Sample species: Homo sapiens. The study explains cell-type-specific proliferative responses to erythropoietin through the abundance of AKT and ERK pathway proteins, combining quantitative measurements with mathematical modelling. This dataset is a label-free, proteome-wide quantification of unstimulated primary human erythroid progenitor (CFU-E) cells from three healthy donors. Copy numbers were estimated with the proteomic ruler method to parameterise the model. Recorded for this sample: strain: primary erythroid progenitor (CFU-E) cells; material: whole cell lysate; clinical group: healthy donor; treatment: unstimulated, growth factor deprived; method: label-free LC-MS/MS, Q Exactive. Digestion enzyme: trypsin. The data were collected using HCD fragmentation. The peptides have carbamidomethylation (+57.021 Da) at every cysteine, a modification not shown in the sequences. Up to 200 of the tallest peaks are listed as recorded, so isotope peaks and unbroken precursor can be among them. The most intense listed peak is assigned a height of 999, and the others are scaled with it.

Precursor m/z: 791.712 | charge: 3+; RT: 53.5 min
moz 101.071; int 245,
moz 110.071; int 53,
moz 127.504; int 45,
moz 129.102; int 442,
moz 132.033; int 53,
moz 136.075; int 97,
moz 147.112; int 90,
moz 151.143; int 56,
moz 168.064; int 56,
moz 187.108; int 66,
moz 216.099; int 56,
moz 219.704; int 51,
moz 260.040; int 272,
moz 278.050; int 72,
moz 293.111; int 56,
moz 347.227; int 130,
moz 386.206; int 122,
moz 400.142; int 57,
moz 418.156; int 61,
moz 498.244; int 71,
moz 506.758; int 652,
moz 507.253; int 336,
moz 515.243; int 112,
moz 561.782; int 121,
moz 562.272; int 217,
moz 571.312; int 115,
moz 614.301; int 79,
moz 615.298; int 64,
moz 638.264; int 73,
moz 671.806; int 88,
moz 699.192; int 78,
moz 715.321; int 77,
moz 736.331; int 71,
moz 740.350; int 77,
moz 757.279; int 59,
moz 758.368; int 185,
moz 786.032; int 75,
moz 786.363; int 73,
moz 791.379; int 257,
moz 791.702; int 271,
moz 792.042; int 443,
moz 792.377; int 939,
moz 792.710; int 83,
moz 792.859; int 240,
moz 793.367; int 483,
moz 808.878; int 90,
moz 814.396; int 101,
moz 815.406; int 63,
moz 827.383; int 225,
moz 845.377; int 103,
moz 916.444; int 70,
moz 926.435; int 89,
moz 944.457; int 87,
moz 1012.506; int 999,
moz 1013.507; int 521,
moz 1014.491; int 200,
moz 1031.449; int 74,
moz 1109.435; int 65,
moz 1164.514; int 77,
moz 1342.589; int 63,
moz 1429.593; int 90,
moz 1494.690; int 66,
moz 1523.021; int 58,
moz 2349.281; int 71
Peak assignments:
101.071	a2+
110.071	immonium H
129.102	y1-H2O+
147.112	y1+
187.108	int. VS
216.099	int. SQ
347.227	y3+
386.206	b4+
418.156	int. SN[Deamidated]SQ
498.244	y9-NH3++
506.758	y9++
507.253	b11-H2O++
515.243	b5+
561.782	y10-H2O++
562.272	y10-NH3++
571.312	y5+
614.301	y11++
671.806	y12++
715.321	y13++
740.350	b8-H2O+
758.368	b8+
786.032	prec-NH3+++
786.363	prec-NH3+++ iso1
791.702	prec+++
792.042	prec+++ iso1
792.377	prec+++ iso2
792.710	prec+++ iso3
814.396	y7+
815.406	y7+ iso1
827.383	b9-H2O+
926.435	b10-H2O+
944.457	b10+
1012.506	y9+
1013.507	y9+ iso1
1014.491	b11-NH3+
Best candidate: AGKEESGVSVSN[Deamidated]SQPTNESHSIK - probable, 85%; AGKEESGVSVSNSQ[Deamidated]PTNESHSIK - unlikely, 10%
Localization is not certain.
Modified residues: deamidation on N12; Intensity explained: 72%; Backbone bonds with an ion: 11 of 22; Source protein: Equilibrative nucleoside transporter 1 (SLC29A1, Q99808); Neutral mass: 2372.114 Da; Residues the ladder does not order: A1-E4, S6-V8, S9-V10, S13-Q14, P15-T16, N17-E18, S19-H20, S21-I22